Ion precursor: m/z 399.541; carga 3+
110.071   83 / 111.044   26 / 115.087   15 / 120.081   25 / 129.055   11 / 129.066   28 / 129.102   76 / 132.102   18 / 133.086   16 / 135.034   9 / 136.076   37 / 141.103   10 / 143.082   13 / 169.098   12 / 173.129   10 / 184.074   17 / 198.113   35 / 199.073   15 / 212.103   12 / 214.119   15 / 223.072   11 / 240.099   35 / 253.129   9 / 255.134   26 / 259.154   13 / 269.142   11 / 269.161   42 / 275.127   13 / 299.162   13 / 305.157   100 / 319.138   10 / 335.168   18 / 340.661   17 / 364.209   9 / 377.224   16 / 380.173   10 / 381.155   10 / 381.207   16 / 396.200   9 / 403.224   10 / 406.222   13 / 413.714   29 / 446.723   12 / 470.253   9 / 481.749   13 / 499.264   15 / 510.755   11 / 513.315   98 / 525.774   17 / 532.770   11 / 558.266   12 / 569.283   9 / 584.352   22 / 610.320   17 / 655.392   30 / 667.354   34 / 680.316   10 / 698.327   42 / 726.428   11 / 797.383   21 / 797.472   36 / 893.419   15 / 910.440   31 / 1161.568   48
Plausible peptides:
#1 EQIKEYHHL (prob. 99%)
Mods: none
Chemical formula: C54H81N15O16
Bonds covered: 7 of 8
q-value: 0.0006
Source protein: E3 ubiquitin-protein ligase RNF213 (RNF213, Q63HN8)
Position in protein: 1341-1349
Species: Homo sapiens
Peak assignments: 110.071 [immonium H], 132.102 [y1], 136.076 [immonium Y], 240.099 [b2-H2O], 269.161 [y2], 340.661 [y5-H2O++], 396.200 [b6++], 406.222 [y3], 413.714 [y6++], 470.253 [y7++], 525.774 [y8-NH3++], 558.266 [int(KEYH)], 569.283 [y4], 610.320 [b5-H2O], 680.316 [y5-H2O], 698.327 [y5], 910.440 [b7-H2O]

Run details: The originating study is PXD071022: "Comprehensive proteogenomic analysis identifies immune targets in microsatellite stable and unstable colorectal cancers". Material from Homo sapiens was analysed. Sample details: material: primary tumor tissue (colon); clinical group: mucinous adenocarcinoma; extract: HLA class I peptides (W6/32 immunoprecipitation). Measurement was carried out with no protease digestion. The peptides were measured on Orbitrap Ascend.